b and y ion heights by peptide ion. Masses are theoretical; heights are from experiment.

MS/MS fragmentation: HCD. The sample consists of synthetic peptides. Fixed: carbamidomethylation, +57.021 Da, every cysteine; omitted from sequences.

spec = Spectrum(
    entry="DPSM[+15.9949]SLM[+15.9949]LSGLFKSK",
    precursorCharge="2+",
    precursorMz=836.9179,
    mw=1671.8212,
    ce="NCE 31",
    ions={
    147.113: (627, "y1"),
    213.087: (255, "b2"),
    234.145: (681, "y2"),
    300.119: (415, "b3"),
    362.240: (394, "y3"),
    509.308: (415, "y4"),
    534.186: (106, "b5"),
    647.271: (170, "b6"),
    679.414: (383, "y6"),
    687.362: (234, "y12^2"),
    730.878: (149, "y13^2"),
    766.446: (617, "y7"),
    779.404: (1000, "y14^2"),
    794.306: (106, "b7"),
    879.530: (521, "y8"),
    1026.565: (553, "y9"),
    1139.649: (277, "y10"),
    1226.681: (458, "y11"),
    1373.717: (181, "y12"),
    1460.749: (117, "y13")
}
)

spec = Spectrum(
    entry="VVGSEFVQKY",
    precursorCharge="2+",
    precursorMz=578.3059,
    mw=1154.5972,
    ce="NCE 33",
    ions={
    182.081: (70, "y1"),
    199.144: (560, "b2"),
    256.166: (90, "b3"),
    310.176: (380, "y2"),
    343.198: (20, "b4"),
    438.235: (270, "y3"),
    472.240: (20, "b5"),
    528.772: (20, "y9^2"),
    537.303: (160, "y4"),
    619.309: (80, "b6"),
    684.372: (170, "y5"),
    718.377: (10, "b7"),
    813.414: (80, "y6"),
    900.446: (80, "y7"),
    957.468: (1000, "y8"),
    1056.536: (150, "y9")
}
)

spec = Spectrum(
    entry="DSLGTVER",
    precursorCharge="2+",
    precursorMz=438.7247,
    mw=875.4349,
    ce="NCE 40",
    ions={
    175.119: (430, "y1"),
    203.066: (160, "b2"),
    304.162: (90, "y2"),
    403.230: (120, "y3"),
    504.278: (160, "y4"),
    561.299: (1000, "y5"),
    674.383: (210, "y6")
}
)

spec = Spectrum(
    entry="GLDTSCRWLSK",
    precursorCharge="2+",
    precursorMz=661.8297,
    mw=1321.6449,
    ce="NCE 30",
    ions={
    147.113: (420, "y1"),
    171.113: (370, "b2"),
    234.145: (990, "y2"),
    286.140: (310, "b3"),
    347.229: (170, "y3"),
    387.187: (80, "b4"),
    468.740: (70, "y7^2"),
    488.719: (30, "b8^2"),
    519.263: (1000, "y8^2"),
    533.308: (90, "y4"),
    576.777: (740, "y9^2"),
    588.777: (70, "b10^2"),
    633.319: (240, "y10^2"),
    689.409: (100, "y5"),
    790.351: (180, "b7"),
    849.440: (270, "y6"),
    936.472: (500, "y7"),
    976.431: (350, "b8"),
    1037.520: (350, "y8"),
    1089.515: (920, "b9"),
    1152.547: (630, "y9"),
    1176.547: (450, "b10")
}
)

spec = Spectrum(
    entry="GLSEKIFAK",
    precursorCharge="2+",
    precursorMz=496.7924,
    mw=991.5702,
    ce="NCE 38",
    ions={
    147.113: (1000, "y1"),
    171.113: (600, "b2"),
    218.150: (610, "y2"),
    258.145: (280, "b3"),
    303.702: (30, "y5^2"),
    365.218: (920, "y3"),
    387.187: (90, "b4"),
    411.740: (220, "y7^2"),
    468.282: (80, "y8^2"),
    478.302: (430, "y4"),
    515.282: (70, "b5"),
    606.397: (350, "y5"),
    628.366: (210, "b6"),
    735.440: (210, "y6"),
    775.435: (70, "b7"),
    822.472: (690, "y7"),
    846.472: (40, "b8")
}
)